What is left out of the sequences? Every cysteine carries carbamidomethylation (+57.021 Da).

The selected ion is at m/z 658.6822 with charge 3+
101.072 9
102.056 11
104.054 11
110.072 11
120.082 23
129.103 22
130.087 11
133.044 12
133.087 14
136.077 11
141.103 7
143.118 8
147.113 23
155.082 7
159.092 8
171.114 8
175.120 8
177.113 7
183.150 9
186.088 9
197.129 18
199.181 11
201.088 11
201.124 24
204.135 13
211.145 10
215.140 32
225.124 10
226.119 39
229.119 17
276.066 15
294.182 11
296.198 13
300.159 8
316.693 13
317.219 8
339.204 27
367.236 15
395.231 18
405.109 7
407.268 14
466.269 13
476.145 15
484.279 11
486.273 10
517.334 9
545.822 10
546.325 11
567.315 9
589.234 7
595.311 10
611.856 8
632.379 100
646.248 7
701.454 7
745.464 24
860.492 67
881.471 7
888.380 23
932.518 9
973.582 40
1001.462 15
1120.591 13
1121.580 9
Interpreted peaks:
y1 +K	147.113
y2 +F	294.182
y3 +L	407.268
y3^2	204.135
y5 +PQ	632.379
y5^2	316.693
y6 +I	745.464
y7 +D	860.492
y8 +I	973.582
b3 +ELG	300.159
b5 +LA	484.279
b8 +ECD	888.380
b9 +I	1001.462
y1-H2O	129.103
y1-NH3	130.087
b2-H2O	225.124
b4-H2O	395.231
b5-H2O	466.269
b6-H2O	595.311
a1	102.056
a2	215.140
int. LG-CO	143.118
int. LG	171.114
int. IP-CO	183.150
int. AE	201.088
int. DI-CO	201.124
int. IP	211.145
int. PQ	226.119
int. DI	229.119
int. CD	276.066
int. IPQ	339.204
int. ECD	405.109
int. AECD	476.145
int. PQLF	486.273
immonium Q	101.072
immonium F	120.082
immonium C(cam)	133.044
Putative peptide: ELGLAECDIIDIPQLFK
Assignment confidence: 0.99
PTMs: only the fixed ones | Elemental formula: C89H144N20O28S | Calculated monoisotopic mass: 1973.0180 Da | Matched intensity: 73% | Bonds covered: 10 of 16 | Species: Homo sapiens | Neutral mass: 1973.025 Da | Order taken from the database: E1-G3, L4-A5, E6-D8, P13-Q14

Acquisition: Source organism: Homo sapiens. Sample details: material: cell line; clinical group: cervical cancer; strain: ME180C13. The protease here was trypsin. Fragmentation = HCD.